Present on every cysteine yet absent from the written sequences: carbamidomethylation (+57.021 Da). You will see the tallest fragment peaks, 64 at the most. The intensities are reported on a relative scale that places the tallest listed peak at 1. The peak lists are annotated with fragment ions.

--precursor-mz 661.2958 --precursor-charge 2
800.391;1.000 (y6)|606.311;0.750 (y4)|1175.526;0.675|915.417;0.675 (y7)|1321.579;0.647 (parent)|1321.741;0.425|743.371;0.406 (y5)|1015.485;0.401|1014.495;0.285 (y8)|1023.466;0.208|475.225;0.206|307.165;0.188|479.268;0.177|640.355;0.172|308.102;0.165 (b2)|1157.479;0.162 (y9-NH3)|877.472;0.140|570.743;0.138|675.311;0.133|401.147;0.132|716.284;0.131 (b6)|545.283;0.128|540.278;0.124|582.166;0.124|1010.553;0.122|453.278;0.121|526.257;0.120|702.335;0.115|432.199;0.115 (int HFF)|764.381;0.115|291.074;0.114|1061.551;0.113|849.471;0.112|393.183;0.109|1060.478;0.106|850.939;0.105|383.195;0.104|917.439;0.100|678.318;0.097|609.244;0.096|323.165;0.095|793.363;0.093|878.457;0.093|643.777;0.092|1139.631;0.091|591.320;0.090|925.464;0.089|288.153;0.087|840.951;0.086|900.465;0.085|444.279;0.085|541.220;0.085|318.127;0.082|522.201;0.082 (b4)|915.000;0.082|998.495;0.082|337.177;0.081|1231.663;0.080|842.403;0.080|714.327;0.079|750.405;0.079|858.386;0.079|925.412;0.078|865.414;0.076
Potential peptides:
#1 FCVDGHFFHR [very strong, 99%]
Chemical formula: C61H80N18O14S
Bonds covered: 5 of 9
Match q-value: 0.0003
Organism: Mus musculus
Precursor neutral mass: 1320.577 Da
Stretches of unproven order: F1-C2, F7-R10

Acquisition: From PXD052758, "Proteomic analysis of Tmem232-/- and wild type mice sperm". Sample origin: Mus musculus. Sperm lysed in 8 M urea with protease inhibitors, sonicated, BCA-quantified, trypsin-digested, TMT-labelled; UPLC coupled to timsTOF Pro; MaxQuant search against UniProt mouse. The sample: material: sperm from caudal epididymis; time: 8 weeks old; multiplexed genotypes: Tmem232 knockout and wild type. The protease here was trypsin. Instrument | timsTOF Pro. Peaks come from MaxQuant's processed lists, in which most multiply charged fragments are given as 1+.